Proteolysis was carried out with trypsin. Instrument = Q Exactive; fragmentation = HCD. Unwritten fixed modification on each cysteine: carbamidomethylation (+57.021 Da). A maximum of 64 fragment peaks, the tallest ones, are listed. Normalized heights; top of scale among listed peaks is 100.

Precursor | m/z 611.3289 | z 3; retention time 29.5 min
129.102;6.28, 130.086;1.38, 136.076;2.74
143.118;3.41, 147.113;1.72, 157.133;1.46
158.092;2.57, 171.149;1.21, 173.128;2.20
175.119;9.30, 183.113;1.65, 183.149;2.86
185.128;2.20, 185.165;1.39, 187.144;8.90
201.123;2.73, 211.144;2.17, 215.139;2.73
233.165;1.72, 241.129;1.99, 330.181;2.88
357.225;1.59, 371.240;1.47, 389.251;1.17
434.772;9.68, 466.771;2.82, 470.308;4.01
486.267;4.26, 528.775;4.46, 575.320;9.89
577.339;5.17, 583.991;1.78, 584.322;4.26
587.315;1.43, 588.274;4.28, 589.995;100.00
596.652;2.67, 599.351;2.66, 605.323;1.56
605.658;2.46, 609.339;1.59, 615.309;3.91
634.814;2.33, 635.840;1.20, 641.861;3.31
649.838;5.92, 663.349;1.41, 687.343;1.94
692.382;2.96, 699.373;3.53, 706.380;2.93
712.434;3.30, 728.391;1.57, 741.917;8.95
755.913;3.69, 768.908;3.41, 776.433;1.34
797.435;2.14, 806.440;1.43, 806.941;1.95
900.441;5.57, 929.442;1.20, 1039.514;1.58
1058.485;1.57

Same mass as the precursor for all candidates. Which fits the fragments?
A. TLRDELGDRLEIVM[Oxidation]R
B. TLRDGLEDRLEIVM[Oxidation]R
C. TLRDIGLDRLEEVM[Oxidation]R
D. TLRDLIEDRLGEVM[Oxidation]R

Selected: A, TLRDELGDRLEIVM[Oxidation]R. b and y ions with a match: 15 for A, 12 for B, 9 for C and 9 for D.

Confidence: 0.99
Matched peaks: 158.092 -> y1-NH3, 175.119 -> y1, 187.144 -> a2, 215.139 -> b2, 357.225 -> y3-CH4SO, 371.240 -> b3, 434.772 -> y7-CH4SO++, 466.771 -> y7++, 470.308 -> y4-CH4SO, 486.267 -> b4, 528.775 -> b9++, 577.339 -> y10-CH4SO++, 587.315 -> a5, 589.995 -> prec-CH4SO+++, 599.351 -> y5-CH4SO, 605.323 -> prec-H2O+++, 605.658 -> prec-NH3+++, 609.339 -> y10++, 615.309 -> b5, 649.838 -> b11++, 663.349 -> y5, 706.380 -> b12++, 712.434 -> y6-CH4SO, 728.391 -> b6, 755.913 -> b13++, 776.433 -> y6, 900.441 -> b8, 1039.514 -> b9-NH3